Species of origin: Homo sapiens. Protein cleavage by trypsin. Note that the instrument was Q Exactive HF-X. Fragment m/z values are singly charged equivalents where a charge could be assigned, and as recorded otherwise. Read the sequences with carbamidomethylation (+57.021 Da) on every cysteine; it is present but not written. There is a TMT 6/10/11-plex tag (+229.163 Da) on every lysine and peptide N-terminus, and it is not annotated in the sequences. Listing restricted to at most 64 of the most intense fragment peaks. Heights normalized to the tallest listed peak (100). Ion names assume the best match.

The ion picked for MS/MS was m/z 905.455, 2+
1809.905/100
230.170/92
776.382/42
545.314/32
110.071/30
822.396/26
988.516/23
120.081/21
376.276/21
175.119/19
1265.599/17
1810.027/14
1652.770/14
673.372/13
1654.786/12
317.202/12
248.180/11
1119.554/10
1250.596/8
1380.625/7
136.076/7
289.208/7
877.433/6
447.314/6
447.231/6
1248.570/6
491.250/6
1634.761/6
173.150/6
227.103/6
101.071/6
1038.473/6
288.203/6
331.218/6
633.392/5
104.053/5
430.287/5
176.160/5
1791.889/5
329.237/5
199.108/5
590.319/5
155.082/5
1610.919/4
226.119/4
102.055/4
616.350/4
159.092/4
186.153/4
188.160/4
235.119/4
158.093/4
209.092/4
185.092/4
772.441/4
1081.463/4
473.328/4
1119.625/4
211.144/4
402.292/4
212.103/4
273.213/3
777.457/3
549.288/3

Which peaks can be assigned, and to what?
175.119: y1 | 447.231: y4 | 822.396: y7 | 1038.473: y9 | 1265.599: y11 | 1380.625: y12 | 317.202: b1 | 430.287: b2 | 545.314: b3 | 673.372: b4 | 772.441: b5 | 988.516: b7 | 1119.554: b8 | 1250.596: b9 | 158.093: y1-NH3 | 1248.570: y11-NH3 | 289.208: a1 | 402.292: a2 | 1809.905: p | 101.071: immonium Q | 104.053: immonium M | 230.170: whole tag

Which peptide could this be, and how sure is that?
1. SLDQVTDMMIANSR (confidence 99%)

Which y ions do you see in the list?
y1, y4, y7, y9, y11 and y12.

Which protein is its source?
Partitioning defective 6 homolog beta (PARD6B, Q9BYG5), residues 227 to 240.

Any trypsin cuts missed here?
Zero.